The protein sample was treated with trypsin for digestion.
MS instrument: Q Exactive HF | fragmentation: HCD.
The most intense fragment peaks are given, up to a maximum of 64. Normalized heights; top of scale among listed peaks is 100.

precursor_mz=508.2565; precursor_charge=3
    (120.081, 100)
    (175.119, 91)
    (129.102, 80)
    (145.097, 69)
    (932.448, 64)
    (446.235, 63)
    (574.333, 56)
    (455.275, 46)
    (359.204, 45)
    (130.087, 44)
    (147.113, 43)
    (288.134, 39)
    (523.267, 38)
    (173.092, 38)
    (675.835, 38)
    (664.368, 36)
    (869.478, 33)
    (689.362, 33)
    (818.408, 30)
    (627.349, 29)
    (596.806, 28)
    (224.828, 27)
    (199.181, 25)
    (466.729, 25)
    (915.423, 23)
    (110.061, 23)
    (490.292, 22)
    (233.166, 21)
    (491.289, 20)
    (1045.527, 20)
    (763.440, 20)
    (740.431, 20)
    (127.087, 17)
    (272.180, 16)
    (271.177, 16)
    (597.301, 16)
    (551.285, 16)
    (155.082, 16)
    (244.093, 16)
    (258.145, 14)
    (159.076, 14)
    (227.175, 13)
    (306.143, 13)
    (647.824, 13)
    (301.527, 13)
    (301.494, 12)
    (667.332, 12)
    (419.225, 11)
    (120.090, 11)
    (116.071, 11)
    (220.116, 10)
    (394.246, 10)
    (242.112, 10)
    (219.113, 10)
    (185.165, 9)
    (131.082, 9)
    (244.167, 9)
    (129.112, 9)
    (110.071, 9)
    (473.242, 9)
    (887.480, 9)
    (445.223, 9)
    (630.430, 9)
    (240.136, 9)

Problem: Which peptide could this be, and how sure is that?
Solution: ATGTFLNEDKSPSR - 99%

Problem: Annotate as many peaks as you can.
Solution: 175.12 y1+ +R | 359.20 y3+ +PS | 446.24 y4+ +S | 574.33 y5+ +K | 689.36 y6+ +D | 818.41 y7+ +E | 932.45 y8+ +N | 466.73 y8++ | 1045.53 y9+ +L | 523.27 y9++ | 596.81 y10++ +F | 675.84 y12++ +GT | 173.09 b2+ +AT | 915.42 y8-NH3+ | 667.33 y12-NH3++ | 155.08 b2-H2O+ | 145.10 a2+ | 131.08 int(TG-CO) | 159.08 int(TG) | 244.09 int(NE) | 288.13 int(GTF-H2O) | 306.14 int(GTF) | 120.08 immonium F

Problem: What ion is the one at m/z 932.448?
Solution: The ion y8+ accounts for m/z 932.448: the last 8 residues (NEDKSPSR), charge 1+.

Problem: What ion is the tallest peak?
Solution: m/z 120.081 represents immonium F, namely the immonium ion of phenylalanine.

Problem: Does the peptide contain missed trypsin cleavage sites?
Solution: 1, C-terminal to K10.